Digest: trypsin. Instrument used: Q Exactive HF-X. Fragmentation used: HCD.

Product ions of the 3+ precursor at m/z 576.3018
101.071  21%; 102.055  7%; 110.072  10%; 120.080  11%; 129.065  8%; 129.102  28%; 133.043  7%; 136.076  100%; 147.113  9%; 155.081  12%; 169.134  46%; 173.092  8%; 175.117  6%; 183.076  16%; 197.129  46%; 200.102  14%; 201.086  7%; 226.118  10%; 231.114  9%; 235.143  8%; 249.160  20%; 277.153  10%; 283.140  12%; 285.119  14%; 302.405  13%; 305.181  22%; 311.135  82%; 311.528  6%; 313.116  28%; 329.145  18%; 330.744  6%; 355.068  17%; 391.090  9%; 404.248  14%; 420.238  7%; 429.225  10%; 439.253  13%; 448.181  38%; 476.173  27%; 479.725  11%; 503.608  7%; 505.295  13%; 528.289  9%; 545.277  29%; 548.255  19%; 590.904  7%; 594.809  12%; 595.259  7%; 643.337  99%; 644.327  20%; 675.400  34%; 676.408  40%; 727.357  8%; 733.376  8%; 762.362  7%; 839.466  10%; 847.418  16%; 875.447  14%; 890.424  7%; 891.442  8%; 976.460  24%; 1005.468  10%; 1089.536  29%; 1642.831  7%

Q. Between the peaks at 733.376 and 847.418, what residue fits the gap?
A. Taking the difference yields 114.042, in agreement with asparagine (N), residue mass 114.043.

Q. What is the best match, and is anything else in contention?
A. EAQLPVIENK(cam)VC(cam)NR
Probability correct: 90%
Not ruled out: none close

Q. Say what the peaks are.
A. 101.071 (imm(Q)), 102.055 (a1), 133.043 (imm(C(cam))), 173.092 (a2), 175.117 (y1), 183.076 (b2-H2O), 201.086 (b2), 311.135 (b3-H2O), 329.145 (b3), 439.253 (internal PVIE), 479.725 (y7-H2O²⁺), 545.277 (y8²⁺), 548.255 (y4), 594.809 (y9²⁺), 643.337 (y10²⁺), 733.376 (y5), 847.418 (y6), 976.460 (y7), 1089.536 (y8)